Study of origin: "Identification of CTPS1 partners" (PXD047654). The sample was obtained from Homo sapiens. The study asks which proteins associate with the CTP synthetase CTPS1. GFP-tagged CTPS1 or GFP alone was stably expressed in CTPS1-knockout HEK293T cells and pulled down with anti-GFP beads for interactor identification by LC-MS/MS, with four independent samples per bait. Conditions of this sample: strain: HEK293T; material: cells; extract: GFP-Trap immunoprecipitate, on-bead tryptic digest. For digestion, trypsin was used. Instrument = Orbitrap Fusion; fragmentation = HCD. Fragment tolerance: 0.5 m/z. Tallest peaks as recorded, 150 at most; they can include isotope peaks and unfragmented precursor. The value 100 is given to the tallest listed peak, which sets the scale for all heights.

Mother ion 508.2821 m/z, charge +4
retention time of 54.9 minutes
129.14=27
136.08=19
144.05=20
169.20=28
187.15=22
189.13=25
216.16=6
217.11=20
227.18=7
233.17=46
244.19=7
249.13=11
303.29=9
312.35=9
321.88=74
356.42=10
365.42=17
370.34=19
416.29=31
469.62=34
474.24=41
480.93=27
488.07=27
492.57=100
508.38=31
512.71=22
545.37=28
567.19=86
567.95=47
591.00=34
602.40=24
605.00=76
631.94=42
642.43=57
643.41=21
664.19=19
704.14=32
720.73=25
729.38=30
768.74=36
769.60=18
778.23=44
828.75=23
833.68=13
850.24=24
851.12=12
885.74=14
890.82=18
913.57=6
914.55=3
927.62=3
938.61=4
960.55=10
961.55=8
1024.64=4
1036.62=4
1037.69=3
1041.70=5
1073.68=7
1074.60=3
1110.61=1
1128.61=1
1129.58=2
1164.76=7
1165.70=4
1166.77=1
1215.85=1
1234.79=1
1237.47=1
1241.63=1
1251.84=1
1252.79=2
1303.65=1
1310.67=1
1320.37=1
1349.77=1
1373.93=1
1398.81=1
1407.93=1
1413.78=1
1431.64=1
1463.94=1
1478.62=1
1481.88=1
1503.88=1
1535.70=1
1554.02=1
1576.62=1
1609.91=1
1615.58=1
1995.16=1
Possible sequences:
#1 M(ox)INTDLSRILKSPEIQR (high)
Mods: oxidation on M1; Monoisotopic mass: 2029.0990 Da; Share of listed intensity explained: 39%; Bonds covered: 11 of 16; From protein: Large ribosomal subunit protein uL4 (RPL4, P36578); Location: 284-300; Taxon: Homo sapiens; Stretches of unproven order: M1-I2, S7-R8, I9-K11, Q16-R17
Fragment assignments: 303.29 y2 | 416.29 y3 | 545.37 y4 | 642.43 y5 | 321.88 y5^2 | 729.38 y6 | 365.42 y6^2 | 664.19 y11^2 | 720.73 y12^2 | 480.93 y12^3 | 778.23 y13^2 | 828.75 y14^2 | 885.74 y15^2 | 591.00 y15^3 | 704.14 b6 | 474.24 b8^2 | 244.19 b2-NH3 | 233.17 a2 | 643.41 y5 isotope